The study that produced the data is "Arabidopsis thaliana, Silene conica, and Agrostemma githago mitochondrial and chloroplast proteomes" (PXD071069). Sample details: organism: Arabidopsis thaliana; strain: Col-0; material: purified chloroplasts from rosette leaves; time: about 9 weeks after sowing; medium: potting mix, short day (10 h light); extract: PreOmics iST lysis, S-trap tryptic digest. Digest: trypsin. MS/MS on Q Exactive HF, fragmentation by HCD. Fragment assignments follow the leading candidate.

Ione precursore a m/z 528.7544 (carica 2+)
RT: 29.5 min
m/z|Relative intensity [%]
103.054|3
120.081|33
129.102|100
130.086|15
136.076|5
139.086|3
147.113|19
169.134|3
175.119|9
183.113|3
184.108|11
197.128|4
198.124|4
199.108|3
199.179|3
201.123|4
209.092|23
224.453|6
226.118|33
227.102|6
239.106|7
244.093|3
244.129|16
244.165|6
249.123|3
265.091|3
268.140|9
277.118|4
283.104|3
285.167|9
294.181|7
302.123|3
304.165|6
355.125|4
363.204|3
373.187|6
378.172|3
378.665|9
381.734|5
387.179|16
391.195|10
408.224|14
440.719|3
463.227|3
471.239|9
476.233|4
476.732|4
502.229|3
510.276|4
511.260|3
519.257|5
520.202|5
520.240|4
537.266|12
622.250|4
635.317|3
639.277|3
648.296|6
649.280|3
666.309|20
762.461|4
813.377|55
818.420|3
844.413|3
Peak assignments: 147.113: y1 +K, 294.181: y2 +F, 408.224: y3 +N, 537.266: y4 +E, 666.309: y5 +E, 813.377: y6 +F, 471.239: y7 2+ +K, 244.129: b2 +DK, 391.195: b3 +F, 520.240: b4 +E, 649.280: b5 +E, 129.102: y1-H2O, 130.086: y1-NH3, 519.257: y4-H2O, 648.296: y5-H2O, 226.118: b2-H2O, 227.102: b2-NH3, 373.187: b3-H2O, 502.229: b4-H2O, 363.204: a3, 244.093: internal EN, 249.123: internal FE-CO, 277.118: internal FE, 520.202: internal FEEN, 120.081: immonium F
Sequence: DKFEENFK [99%]
Theoretical neutral mass: 1055.4924 Da | Mass error: +1.8 ppm | Intensity explained: 66% | Bonds covered: 7 of 7 | Neutral mass: 1055.494 Da | Order not fixed by the main ion series: none